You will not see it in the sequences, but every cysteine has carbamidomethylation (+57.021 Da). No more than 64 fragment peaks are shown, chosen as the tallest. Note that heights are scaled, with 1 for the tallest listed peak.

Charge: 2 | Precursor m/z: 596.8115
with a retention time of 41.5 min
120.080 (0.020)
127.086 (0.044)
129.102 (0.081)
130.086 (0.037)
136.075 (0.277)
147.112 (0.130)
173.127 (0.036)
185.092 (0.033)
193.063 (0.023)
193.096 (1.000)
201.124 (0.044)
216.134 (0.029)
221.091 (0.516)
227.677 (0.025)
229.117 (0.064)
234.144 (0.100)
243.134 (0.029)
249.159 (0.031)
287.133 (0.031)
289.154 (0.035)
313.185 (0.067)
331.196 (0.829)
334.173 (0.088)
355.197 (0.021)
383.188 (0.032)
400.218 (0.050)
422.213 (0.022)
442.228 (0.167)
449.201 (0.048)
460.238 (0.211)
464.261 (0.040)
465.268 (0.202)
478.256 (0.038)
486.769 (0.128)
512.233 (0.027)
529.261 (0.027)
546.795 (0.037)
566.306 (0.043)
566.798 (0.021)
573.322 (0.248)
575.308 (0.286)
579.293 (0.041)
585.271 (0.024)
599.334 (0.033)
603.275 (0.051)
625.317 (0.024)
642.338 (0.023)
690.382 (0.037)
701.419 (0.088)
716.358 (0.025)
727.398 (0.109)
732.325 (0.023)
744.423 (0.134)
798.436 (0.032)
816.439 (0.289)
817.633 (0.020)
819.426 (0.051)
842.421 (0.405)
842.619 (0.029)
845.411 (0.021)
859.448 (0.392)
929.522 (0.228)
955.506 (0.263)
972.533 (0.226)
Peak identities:
m/z 129.102: y1-18
m/z 130.086: y1-17
m/z 136.075: imm. Y
m/z 147.112: y1
m/z 185.092: int PS
m/z 193.096: a2
m/z 201.124: int LD-28
m/z 216.134: y2-18
m/z 221.091: b2
m/z 229.117: int LD
m/z 234.144: y2
m/z 243.134: int LE
m/z 287.133: int DK[+43.0058]
m/z 313.185: y3-18
m/z 331.196: y3
m/z 334.173: b3
m/z 400.218: int LDK[+43.0058]
m/z 442.228: y4-18
m/z 449.201: b4
m/z 460.238: y4
m/z 478.256: y8-17(2+)
m/z 486.769: y8(2+)
m/z 529.261: int DK[+43.0058]LE
m/z 573.322: y5
m/z 603.275: b5-17
m/z 716.358: b6-17
m/z 727.398: y6-17
m/z 744.423: y6
m/z 842.421: y7-17
m/z 859.448: y7
m/z 955.506: y8-17
m/z 972.533: y8
Proposed sequence: GYLDK[+43.0058]LEPSK, highly likely, 90%
PTMs: carbamylation on K5 | Explained intensity: 76% | Bonds covered: 8 of 9 | Protein match: ATP synthase F(1) complex subunit alpha, mitochondrial (ATP5F1A, P25705) | Neutral mass: 1191.608 Da | Residues the ladder does not order: G1-Y2

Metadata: The sample material stems from Homo sapiens. Experimental condition: material: colon biopsy tissue; clinical group: severe ulcerative colitis; treatment: none (no infliximab history). The proteins had been digested by trypsin. The measurements used Orbitrap Exploris 480 as the mass spectrometer and HCD for fragmentation.